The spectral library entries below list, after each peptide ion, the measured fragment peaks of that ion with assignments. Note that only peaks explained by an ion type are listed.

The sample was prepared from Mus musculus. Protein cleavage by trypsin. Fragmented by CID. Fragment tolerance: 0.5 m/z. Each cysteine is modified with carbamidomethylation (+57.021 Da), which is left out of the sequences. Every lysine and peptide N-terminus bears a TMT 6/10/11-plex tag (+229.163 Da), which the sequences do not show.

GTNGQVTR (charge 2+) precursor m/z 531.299
175.21	12	y1
259.27	16	a1
276.31	4	y2
358.31	5	y3-NH3
502.32	12	b3
522.67	100	precursor-H2O++
559.26	7	b4
560.37	9	y5
674.32	8	y6
687.35	44	b5
688.49	5	b5 M+1
769.44	4	b6-NH3
775.32	6	y7
786.39	44	b6
787.39	5	b6 M+1
869.35	5	b7-H2O
887.41	36	b7
888.40	6	b7 M+1
Chance of being right: 0.99